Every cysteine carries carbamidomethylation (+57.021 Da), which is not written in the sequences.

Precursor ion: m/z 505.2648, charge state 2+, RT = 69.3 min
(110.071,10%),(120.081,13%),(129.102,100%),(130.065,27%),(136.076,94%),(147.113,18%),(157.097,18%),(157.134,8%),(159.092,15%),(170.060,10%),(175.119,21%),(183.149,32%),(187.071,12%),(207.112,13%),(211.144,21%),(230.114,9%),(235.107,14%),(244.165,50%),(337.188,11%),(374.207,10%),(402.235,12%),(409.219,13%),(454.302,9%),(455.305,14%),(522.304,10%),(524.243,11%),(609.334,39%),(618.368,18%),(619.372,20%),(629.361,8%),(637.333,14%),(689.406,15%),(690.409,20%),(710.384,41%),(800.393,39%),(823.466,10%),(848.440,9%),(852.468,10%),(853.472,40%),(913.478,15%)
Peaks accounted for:
y1	175.119
y3	409.219
y4	522.304
y5	609.334
y6	710.384
y7	823.466
b2	187.071
imm(Y)	136.076
Top hit: ADLTSIAYR
Posterior probability: 0.90
Monoisotopic mass: 1008.5240 Da; Explained intensity: 27%; Bonds covered: 6 of 8; Measured neutral mass: 1008.515 Da; Residues the ladder does not order: A1-D2, A7-Y8

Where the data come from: The digest was prepared with trypsin. Instrument used: Orbitrap Exploris 480. Fragmentation used: HCD.